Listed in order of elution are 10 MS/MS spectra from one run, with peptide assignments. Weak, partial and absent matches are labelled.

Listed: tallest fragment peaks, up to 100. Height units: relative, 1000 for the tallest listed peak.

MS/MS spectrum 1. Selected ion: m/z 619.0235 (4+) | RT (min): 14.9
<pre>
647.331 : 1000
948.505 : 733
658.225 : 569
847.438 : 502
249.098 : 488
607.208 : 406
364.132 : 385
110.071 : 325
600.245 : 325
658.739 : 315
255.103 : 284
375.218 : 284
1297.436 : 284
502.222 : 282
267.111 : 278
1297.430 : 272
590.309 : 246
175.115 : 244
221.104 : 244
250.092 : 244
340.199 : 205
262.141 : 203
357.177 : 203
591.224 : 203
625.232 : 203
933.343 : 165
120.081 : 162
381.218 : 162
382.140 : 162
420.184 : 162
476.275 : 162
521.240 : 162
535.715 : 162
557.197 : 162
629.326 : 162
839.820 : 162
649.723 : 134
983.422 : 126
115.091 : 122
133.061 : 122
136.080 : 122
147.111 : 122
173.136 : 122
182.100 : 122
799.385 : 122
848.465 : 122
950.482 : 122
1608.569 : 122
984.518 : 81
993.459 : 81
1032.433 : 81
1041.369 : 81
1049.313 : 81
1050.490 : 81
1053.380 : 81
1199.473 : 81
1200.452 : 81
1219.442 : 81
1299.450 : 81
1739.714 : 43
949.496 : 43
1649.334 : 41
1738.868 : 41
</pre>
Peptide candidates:
1. EHDQDSS[+79.9663]NHGQPLTSLGNTIDK (tentative)
2. EHDQDS[+79.9663]SNHGQPLTSLGNTIDK (tentative)
The fragments leave the site open.
Ion assignments, taking the likeliest candidate:
* 647.331 = y6+
* 948.505 = y9+
* 658.225 = b11++
* 847.438 = y8+
* 249.098 = b2-H2O+
* 607.208 = b5-H2O+
* 364.132 = b3-H2O+
* 110.071 = imm H
* 375.218 = y3+
* 267.111 = b2+
* 1297.430 = b11-H2O+
* 590.309 = y5+
* 262.141 = y2+
* 625.232 = b5+
* 382.140 = b3+
* 476.275 = y4+
* 629.326 = y6-H2O+
* 649.723 = b11-NH3++
* 147.111 = y1+

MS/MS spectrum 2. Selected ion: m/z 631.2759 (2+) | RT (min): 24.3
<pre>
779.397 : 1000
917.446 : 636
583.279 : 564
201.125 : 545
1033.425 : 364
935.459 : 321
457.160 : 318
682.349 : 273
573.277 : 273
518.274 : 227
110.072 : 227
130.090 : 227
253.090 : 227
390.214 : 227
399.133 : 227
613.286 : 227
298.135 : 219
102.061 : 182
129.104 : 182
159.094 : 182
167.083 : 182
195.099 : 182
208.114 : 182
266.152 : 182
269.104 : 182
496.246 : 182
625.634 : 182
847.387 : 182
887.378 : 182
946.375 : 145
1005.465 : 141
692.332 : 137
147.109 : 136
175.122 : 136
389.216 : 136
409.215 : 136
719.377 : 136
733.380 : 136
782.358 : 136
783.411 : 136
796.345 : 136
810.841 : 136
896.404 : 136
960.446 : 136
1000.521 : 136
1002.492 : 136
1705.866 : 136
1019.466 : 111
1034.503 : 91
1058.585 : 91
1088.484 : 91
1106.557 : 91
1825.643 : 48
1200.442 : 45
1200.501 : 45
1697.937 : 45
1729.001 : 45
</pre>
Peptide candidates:
1. DLSS[+79.9663]PVSSSFR (tentative)
2. DLS[+79.9663]SPVSSSFR (tentative)
The fragments leave the site open.
Ion assignments, taking the likeliest candidate:
* 779.397 = y7+
* 583.279 = y5+
* 201.125 = a2+
* 1033.425 = y9+
* 935.459 = y9-H3PO4+
* 682.349 = y6+
* 298.135 = b3-H2O+
* 496.246 = y4+
* 409.215 = y3+

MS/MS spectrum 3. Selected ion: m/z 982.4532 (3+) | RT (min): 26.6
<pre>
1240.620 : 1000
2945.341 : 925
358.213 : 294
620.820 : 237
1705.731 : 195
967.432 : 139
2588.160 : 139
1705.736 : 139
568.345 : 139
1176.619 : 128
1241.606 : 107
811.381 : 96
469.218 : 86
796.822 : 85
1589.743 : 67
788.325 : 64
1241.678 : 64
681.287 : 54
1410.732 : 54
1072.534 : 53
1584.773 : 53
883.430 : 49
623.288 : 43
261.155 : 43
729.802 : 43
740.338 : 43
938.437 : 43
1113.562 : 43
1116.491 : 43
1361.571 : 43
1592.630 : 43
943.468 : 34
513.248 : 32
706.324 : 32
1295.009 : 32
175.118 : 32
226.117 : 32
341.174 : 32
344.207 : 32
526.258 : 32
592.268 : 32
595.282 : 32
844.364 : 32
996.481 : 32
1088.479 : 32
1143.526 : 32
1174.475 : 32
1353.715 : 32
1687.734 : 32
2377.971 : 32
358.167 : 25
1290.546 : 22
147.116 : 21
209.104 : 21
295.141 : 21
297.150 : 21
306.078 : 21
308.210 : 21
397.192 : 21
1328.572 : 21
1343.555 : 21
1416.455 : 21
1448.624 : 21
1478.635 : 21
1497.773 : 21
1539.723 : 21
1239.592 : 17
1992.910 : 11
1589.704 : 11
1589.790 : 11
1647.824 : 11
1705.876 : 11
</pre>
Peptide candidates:
1. HALM[+15.9949]PSSASS[+79.9663]PQASSGLPAEEVM[+15.9949]PIPNK (leaning)
2. HALM[+15.9949]PSSAS[+79.9663]SPQASSGLPAEEVM[+15.9949]PIPNK (doubtful)
The fragments leave the site open.
Ion assignments, taking the likeliest candidate:
* 1240.620 = y11+
* 2945.341 = p+
* 358.213 = y3+
* 620.820 = y11++
* 1705.731 = b17+
* 967.432 = b10-H3PO4+
* 2588.160 = b25+
* 568.345 = y5+
* 811.381 = b8+
* 469.218 = b4+
* 796.822 = b16++
* 788.325 = b16-NH3++
* 681.287 = b13++
* 1410.732 = y13+
* 1072.534 = y9+
* 1584.773 = y15+
* 883.430 = y17-H2O++
* 261.155 = y2+
* 740.338 = b7+
* 1361.571 = b13+
* 1592.630 = b16+
* 844.364 = b17-H2O++
* 1353.715 = y12+
* 1687.734 = b17-H2O+
* 2377.971 = b23+
* 209.104 = b2+
* 397.192 = b8-H2O++
* 1343.555 = b13-H2O+
* 1497.773 = y14+

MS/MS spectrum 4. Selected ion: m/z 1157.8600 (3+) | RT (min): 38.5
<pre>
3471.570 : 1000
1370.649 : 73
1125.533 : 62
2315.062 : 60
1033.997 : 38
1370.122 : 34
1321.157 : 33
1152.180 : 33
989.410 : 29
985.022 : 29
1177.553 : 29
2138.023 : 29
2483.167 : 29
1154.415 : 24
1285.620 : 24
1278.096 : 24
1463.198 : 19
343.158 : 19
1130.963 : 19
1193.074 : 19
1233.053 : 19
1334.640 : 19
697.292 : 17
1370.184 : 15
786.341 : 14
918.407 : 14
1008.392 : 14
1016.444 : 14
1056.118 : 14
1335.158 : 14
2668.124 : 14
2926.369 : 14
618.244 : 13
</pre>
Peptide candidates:
1. SSWADSVANAEESAPATGAAAAPVANHQNS[+79.9663]RPTR (doubtful)
2. SSWADSVANAEESAPATGAAAAPVANHQNSRPT[+79.9663]R (doubtful)
3. SSWADSVANAEESAPAT[+79.9663]GAAAAPVANHQNSRPTR (doubtful)
The fragments leave the site open.
Ion assignments, taking the likeliest candidate:
* 3471.570 = p+
* 1033.997 = y20++
* 1370.122 = y27++
* 1321.157 = y27-H3PO4++
* 1152.180 = p-NH3+++
* 985.022 = y20-H3PO4++
* 1177.553 = y23++
* 2138.023 = y21+
* 2483.167 = y24+
* 1285.620 = y26-H3PO4++
* 1463.198 = y29++
* 1193.074 = y24-H3PO4++
* 1233.053 = y24-H2O++
* 1334.640 = y26++
* 786.341 = b8-H2O+
* 918.407 = b9+

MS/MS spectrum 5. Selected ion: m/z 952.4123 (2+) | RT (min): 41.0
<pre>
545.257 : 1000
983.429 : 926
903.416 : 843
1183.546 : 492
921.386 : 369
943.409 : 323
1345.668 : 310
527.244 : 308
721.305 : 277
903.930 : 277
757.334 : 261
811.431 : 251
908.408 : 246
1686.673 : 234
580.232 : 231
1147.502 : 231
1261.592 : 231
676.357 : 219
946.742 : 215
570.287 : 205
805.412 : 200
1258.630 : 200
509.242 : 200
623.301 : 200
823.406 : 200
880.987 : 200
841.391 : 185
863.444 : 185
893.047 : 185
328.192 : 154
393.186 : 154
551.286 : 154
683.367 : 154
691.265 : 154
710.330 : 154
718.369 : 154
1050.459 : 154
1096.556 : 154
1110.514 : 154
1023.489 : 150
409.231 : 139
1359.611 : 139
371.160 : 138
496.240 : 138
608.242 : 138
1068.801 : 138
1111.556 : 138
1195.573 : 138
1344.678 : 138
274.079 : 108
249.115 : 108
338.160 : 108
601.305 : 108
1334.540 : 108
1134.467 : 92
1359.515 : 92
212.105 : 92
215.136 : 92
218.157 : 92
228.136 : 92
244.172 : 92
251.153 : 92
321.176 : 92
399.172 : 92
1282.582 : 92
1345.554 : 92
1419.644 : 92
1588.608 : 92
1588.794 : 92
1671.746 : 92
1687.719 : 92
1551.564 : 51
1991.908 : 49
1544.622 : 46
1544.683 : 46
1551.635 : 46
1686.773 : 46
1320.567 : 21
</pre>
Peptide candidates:
1. M[+15.9949]GS[+79.9663]LHVSIPEPDPDDAK (fairly confident)
Ion assignments:
* 545.257 = y5+
* 983.429 = y9+
* 903.416 = p-H3PO4++
* 1183.546 = y11+
* 921.386 = b8+
* 943.409 = p-H2O++
* 527.244 = y5-H2O+
* 757.334 = y7+
* 1686.673 = b15+
* 1147.502 = b10+
* 1261.592 = b12-H3PO4+
* 623.301 = b6-H3PO4+
* 823.406 = b8-H3PO4+
* 710.330 = y13++

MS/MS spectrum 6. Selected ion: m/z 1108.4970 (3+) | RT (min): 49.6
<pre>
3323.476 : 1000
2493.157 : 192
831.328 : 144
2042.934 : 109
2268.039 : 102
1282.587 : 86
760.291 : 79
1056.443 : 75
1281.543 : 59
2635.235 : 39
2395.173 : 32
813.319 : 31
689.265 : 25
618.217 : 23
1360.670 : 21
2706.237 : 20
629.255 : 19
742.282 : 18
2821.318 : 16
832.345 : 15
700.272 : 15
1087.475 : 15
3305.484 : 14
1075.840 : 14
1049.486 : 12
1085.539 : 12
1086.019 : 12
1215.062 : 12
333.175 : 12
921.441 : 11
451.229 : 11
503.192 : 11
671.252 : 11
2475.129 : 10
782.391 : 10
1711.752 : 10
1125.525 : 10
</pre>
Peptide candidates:
1. AMDGQDAAAPQPGAPPHPSS[+79.9663]PLTQQAM[+15.9949]ELEGK (leaning)
2. AMDGQDAAAPQPGAPPHPS[+79.9663]SPLTQQAM[+15.9949]ELEGK (doubtful)
The fragments leave the site open.
Ion assignments, taking the likeliest candidate:
* 3323.476 = p+
* 2493.157 = y23+
* 831.328 = b9+
* 2042.934 = y18+
* 2268.039 = y21+
* 1282.587 = y24++
* 760.291 = b8+
* 1056.443 = b11+
* 1281.543 = b14+
* 2635.235 = y25+
* 2395.173 = y23-H3PO4+
* 813.319 = b9-H2O+
* 689.265 = b7+
* 618.217 = b6+
* 1360.670 = y12+
* 2706.237 = y26+
* 742.282 = b8-H2O+
* 2821.318 = y27+
* 1087.475 = b22++
* 1075.840 = p-H3PO4+++
* 1049.486 = y9+
* 1085.539 = y21-H3PO4++
* 333.175 = y3+
* 921.441 = y8+
* 451.229 = int PQPGA
* 503.192 = b5+
* 671.252 = b7-H2O+
* 2475.129 = y23-H2O+
* 1711.752 = y15+
* 1125.525 = y21-H2O++

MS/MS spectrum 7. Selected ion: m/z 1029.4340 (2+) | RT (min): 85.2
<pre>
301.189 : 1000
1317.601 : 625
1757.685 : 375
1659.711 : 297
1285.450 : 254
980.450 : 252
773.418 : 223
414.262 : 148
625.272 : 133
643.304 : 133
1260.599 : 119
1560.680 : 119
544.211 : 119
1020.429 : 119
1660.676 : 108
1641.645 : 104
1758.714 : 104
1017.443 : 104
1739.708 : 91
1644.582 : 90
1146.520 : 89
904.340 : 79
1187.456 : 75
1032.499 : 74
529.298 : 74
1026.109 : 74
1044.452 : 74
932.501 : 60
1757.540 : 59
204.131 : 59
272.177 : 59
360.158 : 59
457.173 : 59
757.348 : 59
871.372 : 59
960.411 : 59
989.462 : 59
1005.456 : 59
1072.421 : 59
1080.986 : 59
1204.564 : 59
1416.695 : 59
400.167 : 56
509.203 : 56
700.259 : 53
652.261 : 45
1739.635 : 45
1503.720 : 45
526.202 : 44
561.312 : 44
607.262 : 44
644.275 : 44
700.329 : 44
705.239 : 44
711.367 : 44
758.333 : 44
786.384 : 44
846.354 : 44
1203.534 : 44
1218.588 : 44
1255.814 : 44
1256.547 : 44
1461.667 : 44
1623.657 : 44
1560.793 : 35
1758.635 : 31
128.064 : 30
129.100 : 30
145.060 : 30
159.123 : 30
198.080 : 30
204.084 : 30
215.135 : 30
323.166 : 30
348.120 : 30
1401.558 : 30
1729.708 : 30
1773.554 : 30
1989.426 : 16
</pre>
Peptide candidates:
1. SGS[+79.9663]WGSVGGGGGGSDPFDIPGK (tentative)
2. S[+79.9663]GSWGSVGGGGGGSDPFDIPGK (tentative)
3. SGSWGS[+79.9663]VGGGGGGSDPFDIPGK (doubtful)
The fragments leave the site open.
Ion assignments, taking the likeliest candidate:
* 301.189 = y3+
* 1317.601 = y15+
* 1757.685 = b19+
* 1659.711 = b19-H3PO4+
* 1285.450 = b15+
* 980.450 = p-H3PO4++
* 773.418 = y7+
* 1260.599 = y14+
* 544.211 = b6-H3PO4+
* 1020.429 = p-H2O++
* 1644.582 = b18+
* 1187.456 = b15-H3PO4+
* 1032.499 = y10+
* 529.298 = y5+
* 204.131 = y2+
* 360.158 = int DPF
* 871.372 = b11-H3PO4+
* 1416.695 = y16+
* 400.167 = b4-H3PO4+
* 1739.635 = b19-H2O+
* 1503.720 = y17+
* 700.329 = y16-NH3++
* 145.060 = b2+

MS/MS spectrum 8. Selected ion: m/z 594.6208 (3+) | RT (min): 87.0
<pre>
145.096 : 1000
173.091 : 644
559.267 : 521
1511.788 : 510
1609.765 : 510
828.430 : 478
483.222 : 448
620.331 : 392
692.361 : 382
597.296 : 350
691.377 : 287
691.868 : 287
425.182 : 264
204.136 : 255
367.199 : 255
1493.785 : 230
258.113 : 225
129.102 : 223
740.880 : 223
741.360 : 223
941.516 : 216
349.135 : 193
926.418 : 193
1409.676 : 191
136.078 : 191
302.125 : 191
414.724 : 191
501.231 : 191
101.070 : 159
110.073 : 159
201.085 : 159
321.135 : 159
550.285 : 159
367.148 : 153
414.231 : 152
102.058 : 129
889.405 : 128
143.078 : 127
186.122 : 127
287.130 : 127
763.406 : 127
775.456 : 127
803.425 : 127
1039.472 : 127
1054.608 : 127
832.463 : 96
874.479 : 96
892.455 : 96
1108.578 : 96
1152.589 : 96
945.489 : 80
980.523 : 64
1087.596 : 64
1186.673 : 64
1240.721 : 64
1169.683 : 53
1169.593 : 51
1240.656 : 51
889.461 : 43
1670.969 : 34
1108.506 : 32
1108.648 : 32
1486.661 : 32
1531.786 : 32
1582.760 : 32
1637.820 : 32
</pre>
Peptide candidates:
1. TAEAAADLLHAAS[+79.9663]LYGK (confident)
Ion assignments:
* 145.096 = a2+
* 173.091 = b2+
* 1511.788 = y15-H3PO4+
* 1609.765 = y15+
* 828.430 = y8-H3PO4+
* 691.377 = y7-H3PO4+
* 691.868 = y14-H3PO4++
* 204.136 = y2+
* 367.199 = y3+
* 129.102 = y1-H2O+
* 740.880 = b15-H3PO4++
* 941.516 = y9-H3PO4+
* 926.418 = y8+
* 1409.676 = y13+
* 136.078 = imm Y
* 414.724 = y8-H3PO4++
* 110.073 = imm H
* 1054.608 = y10-H3PO4+
* 1152.589 = y10+
* 1240.656 = y12-H3PO4+

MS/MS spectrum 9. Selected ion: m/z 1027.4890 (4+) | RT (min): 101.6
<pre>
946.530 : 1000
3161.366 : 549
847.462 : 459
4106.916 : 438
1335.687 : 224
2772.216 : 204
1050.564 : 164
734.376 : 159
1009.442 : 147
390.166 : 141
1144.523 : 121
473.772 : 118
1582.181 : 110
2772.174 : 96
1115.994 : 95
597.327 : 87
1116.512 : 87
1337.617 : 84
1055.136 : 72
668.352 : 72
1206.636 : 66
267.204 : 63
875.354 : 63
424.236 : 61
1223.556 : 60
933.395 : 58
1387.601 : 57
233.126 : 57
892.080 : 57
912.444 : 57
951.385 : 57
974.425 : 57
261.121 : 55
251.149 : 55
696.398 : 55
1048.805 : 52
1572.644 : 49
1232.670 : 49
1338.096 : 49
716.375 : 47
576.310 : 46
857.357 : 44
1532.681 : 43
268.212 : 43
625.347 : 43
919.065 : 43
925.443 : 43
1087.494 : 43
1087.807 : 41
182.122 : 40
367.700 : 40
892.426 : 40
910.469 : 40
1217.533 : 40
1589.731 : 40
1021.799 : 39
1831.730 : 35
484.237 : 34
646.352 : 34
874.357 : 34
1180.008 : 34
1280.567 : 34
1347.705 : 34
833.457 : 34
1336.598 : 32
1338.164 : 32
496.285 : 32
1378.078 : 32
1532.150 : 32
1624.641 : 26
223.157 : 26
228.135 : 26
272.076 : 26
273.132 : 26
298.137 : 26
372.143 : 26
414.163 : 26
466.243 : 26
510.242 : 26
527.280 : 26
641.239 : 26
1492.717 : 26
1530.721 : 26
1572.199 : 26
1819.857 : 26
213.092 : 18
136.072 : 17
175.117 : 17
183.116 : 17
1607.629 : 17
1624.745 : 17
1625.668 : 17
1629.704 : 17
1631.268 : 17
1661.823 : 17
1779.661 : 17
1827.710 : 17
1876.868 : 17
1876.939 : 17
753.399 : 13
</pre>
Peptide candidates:
1. HLPIDSAIVPYEPDNSAGPSVDQDGSDLS[+79.9663]PSIQEALHR (fairly confident)
Ion assignments:
* 946.530 = b9+
* 3161.366 = y29+
* 847.462 = b8+
* 4106.916 = p+
* 1335.687 = b12+
* 2772.216 = y26+
* 1050.564 = y9+
* 734.376 = b7+
* 390.166 = int PYE
* 1144.523 = y21++
* 473.772 = b9++
* 1115.994 = y20++
* 597.327 = int PIDSAI
* 1337.617 = y26-H3PO4++
* 668.352 = b12++
* 1206.636 = b11+
* 424.236 = b8++
* 1223.556 = y23++
* 233.126 = int PY-CO
* 974.425 = y17++
* 261.121 = int PY
* 251.149 = b2+
* 1572.644 = y29-NH3++
* 1232.670 = y11-H3PO4+
* 1338.096 = y25++
* 716.375 = b7-H2O+
* 576.310 = b5+
* 1532.681 = y13+
* 625.347 = y5+
* 925.443 = y17-H3PO4++
* 1087.494 = y30+++
* 367.700 = b7++
* 1589.731 = y14+
* 484.237 = int PIDSA
* 1280.567 = y24++
* 1347.705 = y12-H3PO4+
* 1378.078 = y26-NH3++
* 223.157 = a2+
* 414.163 = int PDNS
* 1572.199 = b31-H3PO4++
* 1819.857 = b17+
* 175.117 = y1+
* 1661.823 = b15+
* 1876.939 = b18+
* 753.399 = y6+

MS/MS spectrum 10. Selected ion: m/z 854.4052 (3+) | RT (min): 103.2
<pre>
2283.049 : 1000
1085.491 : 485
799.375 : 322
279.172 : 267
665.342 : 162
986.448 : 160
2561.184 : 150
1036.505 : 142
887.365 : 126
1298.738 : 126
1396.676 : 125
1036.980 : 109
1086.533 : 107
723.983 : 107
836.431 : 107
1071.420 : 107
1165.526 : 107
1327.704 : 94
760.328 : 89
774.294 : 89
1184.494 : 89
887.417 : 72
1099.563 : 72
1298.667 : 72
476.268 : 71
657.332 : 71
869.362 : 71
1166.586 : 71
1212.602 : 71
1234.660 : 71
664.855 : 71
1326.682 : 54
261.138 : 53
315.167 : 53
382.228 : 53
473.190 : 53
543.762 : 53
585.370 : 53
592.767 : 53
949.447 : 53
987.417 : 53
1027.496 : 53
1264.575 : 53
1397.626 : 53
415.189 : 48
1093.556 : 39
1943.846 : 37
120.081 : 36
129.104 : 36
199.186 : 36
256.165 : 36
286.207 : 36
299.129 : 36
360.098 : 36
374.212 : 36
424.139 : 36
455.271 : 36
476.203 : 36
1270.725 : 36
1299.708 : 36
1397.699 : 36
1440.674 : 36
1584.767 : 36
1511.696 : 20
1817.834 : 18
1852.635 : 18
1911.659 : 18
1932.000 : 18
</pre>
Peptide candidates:
1. RGVS[+79.9663]M[+15.9949]GATTNILVGGGDKDEDIIF (tentative)
2. RGVSM[+15.9949]GAT[+79.9663]TNILVGGGDKDEDIIF (doubtful)
3. RGVSM[+15.9949]GATT[+79.9663]NILVGGGDKDEDIIF (doubtful)
The fragments leave the site open.
Ion assignments, taking the likeliest candidate:
* 2283.049 = b22+
* 1085.491 = b21++
* 279.172 = y2+
* 1036.505 = b21-H3PO4++
* 1396.676 = b13+
* 1086.533 = b11-H3PO4+
* 1071.420 = b10+
* 1165.526 = y11+
* 1184.494 = b11+
* 1298.667 = b13-H3PO4+
* 382.228 = b4-H3PO4+
* 473.190 = int DEDI
* 543.762 = b11-H3PO4++
* 592.767 = b11++
* 120.081 = imm F
* 1584.767 = b17-H3PO4+

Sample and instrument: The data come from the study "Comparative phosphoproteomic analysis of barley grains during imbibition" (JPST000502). The study asks how after-ripening, which reduces grain dormancy, changes phosphosignaling in barley embryos during water imbibition. Freshly harvested and after-ripened half-grains were imbibed for 0, 1, 3 and 10 h, and the phosphoproteomes of the dissected embryos were compared. Conditions of this sample: organism: Hordeum vulgare; strain: Golden Promise; material: embryo; extract: phosphopeptide enrichment (HAMMOC, titania). The peptides come from proteins digested with trypsin. The data come from TripleTOF 5600.